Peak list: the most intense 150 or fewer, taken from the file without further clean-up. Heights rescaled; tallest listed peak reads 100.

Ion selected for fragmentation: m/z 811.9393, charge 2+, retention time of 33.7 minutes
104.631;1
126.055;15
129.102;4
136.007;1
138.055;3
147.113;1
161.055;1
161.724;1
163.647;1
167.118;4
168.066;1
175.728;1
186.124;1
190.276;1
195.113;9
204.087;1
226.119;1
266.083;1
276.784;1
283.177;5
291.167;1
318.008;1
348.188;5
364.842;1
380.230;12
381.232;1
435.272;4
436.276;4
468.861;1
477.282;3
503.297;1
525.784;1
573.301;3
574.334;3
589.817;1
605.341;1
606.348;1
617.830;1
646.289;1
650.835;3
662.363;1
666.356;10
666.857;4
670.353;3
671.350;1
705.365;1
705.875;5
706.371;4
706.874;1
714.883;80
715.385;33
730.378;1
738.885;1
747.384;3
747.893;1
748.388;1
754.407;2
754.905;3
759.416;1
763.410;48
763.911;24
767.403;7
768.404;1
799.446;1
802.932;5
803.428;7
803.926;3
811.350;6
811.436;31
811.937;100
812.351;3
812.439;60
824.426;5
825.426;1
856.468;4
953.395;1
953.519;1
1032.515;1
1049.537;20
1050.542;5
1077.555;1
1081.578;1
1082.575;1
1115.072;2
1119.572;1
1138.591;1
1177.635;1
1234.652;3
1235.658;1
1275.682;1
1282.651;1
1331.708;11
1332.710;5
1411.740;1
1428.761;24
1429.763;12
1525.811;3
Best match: PPPPGKPQGPPPQGGSK
Chance of being right: 99%
Modified residues: none
Matched intensity: 85%
Protein's organism: Homo sapiens
Observed mass: 1621.864 Da
Order not fixed by the main ion series: P7-Q8, P12-Q13, G15-S16
Annotated peaks: 147.113 y1 +K, 291.167 y3 +GS, 348.188 y4 +G, 573.301 y6 +PQ, 670.353 y7 +P, 767.403 y8 +P, 824.426 y9 +G, 1049.537 y11 +PQ, 1177.635 y12 +K, 1234.652 y13 +G, 617.830 y13++, 1331.708 y14 +P, 666.356 y14++, 1428.761 y15 +P, 714.883 y15++, 1525.811 y16 +P, 763.410 y16++, 195.113 b2 +PP, 574.334 b6, 799.446 b8 +PQ, 856.468 b9 +G, 953.519 b10 +P, 1275.682 b13 +PPQ, 738.885 b16++ +GGS, 129.102 y1-H2O, 1032.515 y11-NH3, 1411.740 y15-NH3, 705.875 y15-H2O++, 754.407 y16-H2O++, 167.118 a2, 802.932 prec-H2O++, 803.428 prec-NH3++, 811.937 prec++, 186.124 internal-GK, 226.119 internal-PQ, 283.177 internal-PGK, 380.230 internal-PPGK, 477.282 internal-PPPGK, 605.341 internal-PPGKPQ, 381.232 internal-PPGK iso1, 666.857 y14++ iso1, 671.350 y7 iso1, 706.371 y15-H2O++ iso1, 706.874 y15-H2O++ iso2, 715.385 y15++ iso1, 754.905 y16-H2O++ iso1, 763.911 y16++ iso1, 768.404 y8 iso1, 803.926 prec-NH3++ iso1, 812.439 prec++ iso1, 825.426 y9 iso1, 1050.542 y11 iso1, 1235.658 y13 iso1, 1332.710 y14 iso1, 1429.763 y15 iso1

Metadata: The sample was prepared from Homo sapiens. Sample details: material: stimulated saliva; extract: LysC and trypsin digest; method: nano-LC C18 reversed phase, Q Exactive HF, top12 DDA HCD. Tandem mass spectra were obtained by HCD.